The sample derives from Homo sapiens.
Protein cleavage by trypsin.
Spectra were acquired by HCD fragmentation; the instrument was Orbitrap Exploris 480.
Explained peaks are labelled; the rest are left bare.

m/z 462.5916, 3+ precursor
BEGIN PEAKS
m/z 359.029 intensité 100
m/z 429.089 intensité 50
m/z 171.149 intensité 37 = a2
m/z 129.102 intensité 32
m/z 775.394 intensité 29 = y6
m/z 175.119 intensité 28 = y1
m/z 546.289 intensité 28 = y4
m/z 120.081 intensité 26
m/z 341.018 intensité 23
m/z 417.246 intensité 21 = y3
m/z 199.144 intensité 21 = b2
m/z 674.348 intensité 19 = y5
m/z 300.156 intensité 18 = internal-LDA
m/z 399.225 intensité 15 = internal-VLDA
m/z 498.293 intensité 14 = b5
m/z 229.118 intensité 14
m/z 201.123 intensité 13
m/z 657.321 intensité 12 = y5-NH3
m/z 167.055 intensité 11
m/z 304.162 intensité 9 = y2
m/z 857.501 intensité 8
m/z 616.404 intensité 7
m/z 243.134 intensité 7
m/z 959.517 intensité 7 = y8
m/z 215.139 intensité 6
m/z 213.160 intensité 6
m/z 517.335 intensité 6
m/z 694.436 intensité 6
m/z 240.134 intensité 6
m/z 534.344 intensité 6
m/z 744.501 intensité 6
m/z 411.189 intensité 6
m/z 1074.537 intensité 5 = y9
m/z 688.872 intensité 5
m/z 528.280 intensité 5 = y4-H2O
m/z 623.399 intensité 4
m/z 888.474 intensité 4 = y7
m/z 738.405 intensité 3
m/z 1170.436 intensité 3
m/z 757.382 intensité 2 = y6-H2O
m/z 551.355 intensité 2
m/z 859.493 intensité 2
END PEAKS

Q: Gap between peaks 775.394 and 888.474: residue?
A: The gap equals 113.080 and corresponds to leucine or isoleucine (L/I), which has a residue mass of 113.084.

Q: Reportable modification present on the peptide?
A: No, none.

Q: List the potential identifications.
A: VVLDAITQELER [0.99]

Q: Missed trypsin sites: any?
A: No missed cleavages.

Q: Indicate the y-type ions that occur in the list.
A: y1, y2, y3, y4, y5, y6, y7, y8 and y9.

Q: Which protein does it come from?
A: SWI/SNF-related matrix-associated actin-dependent regulator of chromatin subfamily A-like protein 1 (SMARCAL1, Q9NZC9), residues 736 to 747.